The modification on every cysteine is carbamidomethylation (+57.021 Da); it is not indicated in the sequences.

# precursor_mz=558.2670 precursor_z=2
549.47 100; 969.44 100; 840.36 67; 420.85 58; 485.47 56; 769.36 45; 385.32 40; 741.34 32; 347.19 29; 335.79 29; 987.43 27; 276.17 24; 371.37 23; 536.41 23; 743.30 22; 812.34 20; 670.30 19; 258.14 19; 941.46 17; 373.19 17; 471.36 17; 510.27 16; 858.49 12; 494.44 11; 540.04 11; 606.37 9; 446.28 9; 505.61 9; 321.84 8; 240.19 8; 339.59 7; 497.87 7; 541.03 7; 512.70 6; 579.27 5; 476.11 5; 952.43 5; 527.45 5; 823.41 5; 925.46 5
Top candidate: TRDHCVAEK
Probability correct: 99%
Elemental formula: C44H74N16O16S
Monoisotopic mass: 1114.5189 Da
Error: +0.5 ppm
Explained intensity: 76%
Backbone bonds with an ion: 7 of 8
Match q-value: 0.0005
Protein's organism: Pogona vitticeps
Neutral mass: 1114.519 Da
Order not fixed by the main ion series: T1-R2
Peak annotations: 549.47 parent-H2O^2+; 969.44 b8; 840.36 b7; 420.85 b7^2+ or y7-H2O^2+; 485.47 b8^2+; 769.36 b6; 385.32 b6^2+; 347.19 y3; 335.79 b5^2+; 276.17 y2; 743.30 y6; 670.30 b5; 258.14 b2; 941.46 a8; 373.19 b3; 510.27 b4; 858.49 y7; 606.37 y5; 446.28 y4; 240.19 b2-H2O; 952.43 b8-NH3; 823.41 b7-NH3

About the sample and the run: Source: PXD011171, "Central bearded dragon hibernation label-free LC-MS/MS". Sample origin: Pogona vitticeps. Proteins were proteolysed with trypsin. Analysis was carried out on Orbitrap Fusion Lumos. Low-resolution MS/MS; allow 0.5 m/z on fragment masses.